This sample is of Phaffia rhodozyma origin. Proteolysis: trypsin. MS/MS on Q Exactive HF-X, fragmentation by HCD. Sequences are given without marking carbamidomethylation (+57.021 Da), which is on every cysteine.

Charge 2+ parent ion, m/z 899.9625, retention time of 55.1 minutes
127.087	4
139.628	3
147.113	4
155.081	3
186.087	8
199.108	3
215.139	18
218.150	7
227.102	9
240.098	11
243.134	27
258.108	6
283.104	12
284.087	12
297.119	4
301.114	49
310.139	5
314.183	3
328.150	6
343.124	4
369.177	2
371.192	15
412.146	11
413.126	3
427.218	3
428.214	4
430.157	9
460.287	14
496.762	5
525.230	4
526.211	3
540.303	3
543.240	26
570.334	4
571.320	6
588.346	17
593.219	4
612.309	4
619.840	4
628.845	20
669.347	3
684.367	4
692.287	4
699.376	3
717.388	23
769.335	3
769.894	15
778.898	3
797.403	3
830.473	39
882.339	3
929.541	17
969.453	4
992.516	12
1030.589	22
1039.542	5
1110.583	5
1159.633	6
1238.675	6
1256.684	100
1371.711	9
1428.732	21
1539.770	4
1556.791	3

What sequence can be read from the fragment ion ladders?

The precursor's neutral mass is 1797.910 Da, given m/z 899.9625 and charge 2+.

Reading the y ions from the C-terminus, with water plus a proton (19.018) as the start:
y1 147.113: +128.095 = K
y2 218.150: +71.037 = A
y 460.287: +242.137 = a gap that could be E + L/I, or K + N
y 588.346: +128.059 = Q
y 717.388: +129.042 = E
y 830.473: +113.085 = L/I
y 929.541: +99.068 = V
y 1030.589: +101.048 = T
y 1159.633: +129.044 = E
y 1256.684: +97.051 = P
y 1371.711: +115.027 = D
y 1428.732: +57.021 = G
y 1556.791: +128.059 = Q
How far from the last y ion to MH+? 242.13 = a gap that could be E + L/I, or K + N

b-ion ladder, read starting at the N-terminus, from a single proton (1.007):
b2 243.134: +242.127 = a gap that could be E + L/I, or K + N
b3 371.192: +128.058 = Q
b4 428.214: +57.022 = G
b5 543.240: +115.026 = D
b7 769.335: +226.095 = a gap that could be E + P
b9 969.453: +200.118 = a gap that could be L/I + S, or T + V

What the steps support is <gap 242.127>QGDPETVLEQ<gap 242.137>AK; they leave the rest open. Each L may be isoleucine.

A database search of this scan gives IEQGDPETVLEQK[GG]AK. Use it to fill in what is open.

242.127 Da is IE, whose residues add up to 242.127.
242.137 Da is K[GG], whose residues add up to 242.138.
Total: 1797.911 Da calculated, 1797.910 Da from the precursor.

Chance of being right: 0.99
Peak identities: 147.113: y1; 186.087: int. QG; 199.108: int. PE-CO; 215.139: a2; 218.150: y2; 227.102: int. PE; 240.098: int. EQ-H2O; 243.134: b2; 258.108: int. EQ; 301.114: int. QGD; 310.139: int. PET-H2O; 314.183: int. K[GG]A; 328.150: int. PET; 371.192: b3; 427.218: int. PETV; 428.214: b4; 430.157: int. EQGD; 460.287: y3; 525.230: b5-H2O; 526.211: b5-NH3; 540.303: int. PETVL; 543.240: b5; 570.334: y4-H2O; 571.320: y4-NH3; 588.346: y4; 619.840: y10-H2O++; 628.845: y10++; 669.347: int. PETVLE; 699.376: y5-H2O; 717.388: y5; 769.335: b7; 769.894: y13-H2O++; 778.898: y13++; 830.473: y6; 929.541: y7; 969.453: b9; 1030.589: y8; 1159.633: y9; 1238.675: y10-H2O; 1256.684: y10; 1371.711: y11; 1428.732: y12; 1539.770: y13-NH3; 1556.791: y13